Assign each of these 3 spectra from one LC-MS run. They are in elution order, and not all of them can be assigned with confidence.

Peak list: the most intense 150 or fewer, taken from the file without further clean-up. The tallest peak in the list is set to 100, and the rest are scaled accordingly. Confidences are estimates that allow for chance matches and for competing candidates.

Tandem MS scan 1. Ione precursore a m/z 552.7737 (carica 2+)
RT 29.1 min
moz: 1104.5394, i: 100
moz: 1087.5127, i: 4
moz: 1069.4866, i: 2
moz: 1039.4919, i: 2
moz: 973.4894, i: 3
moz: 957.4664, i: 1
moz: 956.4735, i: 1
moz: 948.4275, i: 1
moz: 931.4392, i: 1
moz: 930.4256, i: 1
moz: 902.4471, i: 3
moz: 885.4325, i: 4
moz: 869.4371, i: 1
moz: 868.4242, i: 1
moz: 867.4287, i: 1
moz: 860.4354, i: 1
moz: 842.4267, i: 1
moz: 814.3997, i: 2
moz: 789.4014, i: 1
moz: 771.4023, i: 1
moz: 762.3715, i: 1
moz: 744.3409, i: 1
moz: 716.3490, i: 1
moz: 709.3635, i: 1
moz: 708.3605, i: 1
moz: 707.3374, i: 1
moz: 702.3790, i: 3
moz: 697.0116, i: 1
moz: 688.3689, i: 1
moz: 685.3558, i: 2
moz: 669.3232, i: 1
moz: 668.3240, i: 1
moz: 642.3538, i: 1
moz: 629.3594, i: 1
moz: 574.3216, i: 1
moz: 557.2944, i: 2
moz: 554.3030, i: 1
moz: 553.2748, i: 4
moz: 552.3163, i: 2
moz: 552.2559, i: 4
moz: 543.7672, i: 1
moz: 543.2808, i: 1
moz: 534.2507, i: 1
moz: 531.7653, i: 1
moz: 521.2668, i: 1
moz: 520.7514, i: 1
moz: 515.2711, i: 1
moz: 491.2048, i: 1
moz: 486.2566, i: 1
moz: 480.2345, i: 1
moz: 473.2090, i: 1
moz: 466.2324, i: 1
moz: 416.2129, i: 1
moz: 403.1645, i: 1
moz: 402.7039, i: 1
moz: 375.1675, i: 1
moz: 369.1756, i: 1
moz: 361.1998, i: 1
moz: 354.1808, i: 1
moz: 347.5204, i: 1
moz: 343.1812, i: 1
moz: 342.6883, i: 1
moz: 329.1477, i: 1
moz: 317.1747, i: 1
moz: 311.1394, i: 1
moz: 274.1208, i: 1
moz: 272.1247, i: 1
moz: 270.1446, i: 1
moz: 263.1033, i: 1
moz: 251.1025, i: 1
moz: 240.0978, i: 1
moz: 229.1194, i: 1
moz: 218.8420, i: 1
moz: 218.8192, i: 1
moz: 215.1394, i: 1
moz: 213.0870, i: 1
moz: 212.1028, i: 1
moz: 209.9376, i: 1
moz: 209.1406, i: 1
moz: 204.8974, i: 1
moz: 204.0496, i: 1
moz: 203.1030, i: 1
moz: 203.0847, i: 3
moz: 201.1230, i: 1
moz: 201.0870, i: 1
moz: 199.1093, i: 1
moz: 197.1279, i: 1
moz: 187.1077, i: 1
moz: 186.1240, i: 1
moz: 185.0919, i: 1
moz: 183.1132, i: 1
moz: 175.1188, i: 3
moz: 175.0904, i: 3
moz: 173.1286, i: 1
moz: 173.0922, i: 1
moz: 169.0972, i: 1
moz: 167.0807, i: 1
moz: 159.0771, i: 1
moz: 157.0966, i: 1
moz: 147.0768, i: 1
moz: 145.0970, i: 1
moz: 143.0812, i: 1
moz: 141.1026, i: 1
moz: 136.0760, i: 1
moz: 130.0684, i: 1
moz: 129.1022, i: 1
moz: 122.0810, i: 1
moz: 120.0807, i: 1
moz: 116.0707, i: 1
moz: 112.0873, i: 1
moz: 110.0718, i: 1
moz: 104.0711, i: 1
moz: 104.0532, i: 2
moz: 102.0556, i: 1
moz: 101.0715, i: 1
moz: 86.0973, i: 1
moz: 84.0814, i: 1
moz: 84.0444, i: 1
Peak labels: none made
What it could be: no confident match
Precursor neutral mass: 1103.533 Da

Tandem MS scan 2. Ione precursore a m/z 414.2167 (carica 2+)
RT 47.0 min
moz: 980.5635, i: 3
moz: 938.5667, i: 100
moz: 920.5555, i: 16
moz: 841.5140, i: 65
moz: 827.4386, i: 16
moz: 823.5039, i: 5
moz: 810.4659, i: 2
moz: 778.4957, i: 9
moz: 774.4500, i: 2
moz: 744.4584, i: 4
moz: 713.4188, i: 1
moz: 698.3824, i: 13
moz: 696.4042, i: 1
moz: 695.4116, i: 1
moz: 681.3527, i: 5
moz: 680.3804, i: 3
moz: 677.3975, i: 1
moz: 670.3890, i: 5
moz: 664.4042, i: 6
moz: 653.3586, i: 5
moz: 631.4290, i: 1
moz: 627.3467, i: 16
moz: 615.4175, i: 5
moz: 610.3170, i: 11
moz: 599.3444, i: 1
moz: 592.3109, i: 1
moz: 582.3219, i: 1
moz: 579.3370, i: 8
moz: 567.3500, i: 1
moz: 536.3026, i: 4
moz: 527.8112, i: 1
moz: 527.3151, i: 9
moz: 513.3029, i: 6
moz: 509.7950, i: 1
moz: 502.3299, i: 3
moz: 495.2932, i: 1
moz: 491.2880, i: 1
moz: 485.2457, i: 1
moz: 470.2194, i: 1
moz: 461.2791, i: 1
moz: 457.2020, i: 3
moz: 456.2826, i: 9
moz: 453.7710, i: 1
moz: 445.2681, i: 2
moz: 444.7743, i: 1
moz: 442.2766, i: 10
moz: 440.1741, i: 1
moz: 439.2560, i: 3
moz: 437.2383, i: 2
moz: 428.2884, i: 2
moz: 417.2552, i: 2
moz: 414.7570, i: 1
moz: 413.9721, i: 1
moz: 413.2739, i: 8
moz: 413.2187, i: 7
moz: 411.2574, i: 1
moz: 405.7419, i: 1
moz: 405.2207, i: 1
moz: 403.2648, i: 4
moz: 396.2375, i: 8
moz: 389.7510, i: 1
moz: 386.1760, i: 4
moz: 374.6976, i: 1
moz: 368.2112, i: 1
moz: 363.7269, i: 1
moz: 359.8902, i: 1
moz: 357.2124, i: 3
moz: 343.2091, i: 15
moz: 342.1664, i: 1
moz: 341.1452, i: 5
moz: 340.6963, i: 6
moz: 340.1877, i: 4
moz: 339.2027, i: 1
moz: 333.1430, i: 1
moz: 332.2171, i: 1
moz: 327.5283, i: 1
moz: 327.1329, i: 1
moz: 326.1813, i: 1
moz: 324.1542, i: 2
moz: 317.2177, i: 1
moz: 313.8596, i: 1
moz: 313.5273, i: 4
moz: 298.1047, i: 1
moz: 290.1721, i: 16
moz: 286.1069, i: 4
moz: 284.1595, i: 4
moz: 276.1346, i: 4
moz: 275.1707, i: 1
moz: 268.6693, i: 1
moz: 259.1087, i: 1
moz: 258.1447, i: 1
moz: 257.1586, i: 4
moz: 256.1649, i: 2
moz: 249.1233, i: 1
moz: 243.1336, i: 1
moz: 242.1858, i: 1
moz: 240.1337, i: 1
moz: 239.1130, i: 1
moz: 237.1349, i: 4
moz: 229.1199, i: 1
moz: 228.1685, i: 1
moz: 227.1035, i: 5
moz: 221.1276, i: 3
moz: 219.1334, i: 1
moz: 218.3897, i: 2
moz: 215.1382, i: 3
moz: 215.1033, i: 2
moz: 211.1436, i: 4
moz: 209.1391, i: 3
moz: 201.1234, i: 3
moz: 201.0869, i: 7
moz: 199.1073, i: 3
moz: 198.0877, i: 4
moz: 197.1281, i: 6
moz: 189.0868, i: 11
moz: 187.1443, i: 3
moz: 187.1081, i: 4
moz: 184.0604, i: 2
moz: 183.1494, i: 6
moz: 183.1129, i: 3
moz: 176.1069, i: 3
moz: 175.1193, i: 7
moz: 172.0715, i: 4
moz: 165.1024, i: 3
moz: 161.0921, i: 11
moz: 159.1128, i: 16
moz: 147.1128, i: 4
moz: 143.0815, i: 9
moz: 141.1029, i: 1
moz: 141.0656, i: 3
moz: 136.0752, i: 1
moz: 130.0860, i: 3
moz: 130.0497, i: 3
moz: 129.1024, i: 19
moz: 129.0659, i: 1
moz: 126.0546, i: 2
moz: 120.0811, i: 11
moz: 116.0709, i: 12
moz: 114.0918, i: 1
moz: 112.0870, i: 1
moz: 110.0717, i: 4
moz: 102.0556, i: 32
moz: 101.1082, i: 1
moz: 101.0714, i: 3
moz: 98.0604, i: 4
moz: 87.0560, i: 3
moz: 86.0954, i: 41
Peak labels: none made
What it could be: no peptide assigned
Precursor neutral mass: 826.419 Da

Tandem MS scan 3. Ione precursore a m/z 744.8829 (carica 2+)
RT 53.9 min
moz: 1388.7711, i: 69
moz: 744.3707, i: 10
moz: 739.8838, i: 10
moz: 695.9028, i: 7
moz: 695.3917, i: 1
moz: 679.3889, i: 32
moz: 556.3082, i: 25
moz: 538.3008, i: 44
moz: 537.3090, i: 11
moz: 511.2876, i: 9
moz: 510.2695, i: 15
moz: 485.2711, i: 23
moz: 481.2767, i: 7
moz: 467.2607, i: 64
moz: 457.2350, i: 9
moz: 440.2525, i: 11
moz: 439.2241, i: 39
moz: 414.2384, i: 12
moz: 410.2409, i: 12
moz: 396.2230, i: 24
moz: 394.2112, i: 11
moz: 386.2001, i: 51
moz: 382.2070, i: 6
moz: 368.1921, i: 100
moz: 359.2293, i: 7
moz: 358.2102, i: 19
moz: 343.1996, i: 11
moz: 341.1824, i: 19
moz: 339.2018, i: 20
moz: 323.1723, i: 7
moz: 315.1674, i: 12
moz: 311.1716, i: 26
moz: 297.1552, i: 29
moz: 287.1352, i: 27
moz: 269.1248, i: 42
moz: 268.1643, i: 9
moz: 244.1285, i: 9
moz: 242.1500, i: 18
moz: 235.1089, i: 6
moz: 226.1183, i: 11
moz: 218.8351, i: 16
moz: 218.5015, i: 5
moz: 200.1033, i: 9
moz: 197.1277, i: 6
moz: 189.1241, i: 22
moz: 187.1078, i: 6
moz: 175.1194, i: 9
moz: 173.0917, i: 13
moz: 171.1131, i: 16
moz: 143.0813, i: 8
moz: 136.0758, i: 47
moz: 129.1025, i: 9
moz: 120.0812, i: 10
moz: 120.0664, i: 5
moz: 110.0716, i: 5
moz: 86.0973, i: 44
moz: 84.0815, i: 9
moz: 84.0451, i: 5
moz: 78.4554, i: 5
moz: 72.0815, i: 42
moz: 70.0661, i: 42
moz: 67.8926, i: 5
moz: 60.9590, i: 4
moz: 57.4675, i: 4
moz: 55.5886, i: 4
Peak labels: none made
What it could be: unknown
Precursor neutral mass: 1487.751 Da

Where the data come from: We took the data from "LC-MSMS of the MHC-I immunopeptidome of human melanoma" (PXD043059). The sample material stems from Homo sapiens. Undigested sample; no protease applied. Instrument: orbitrap.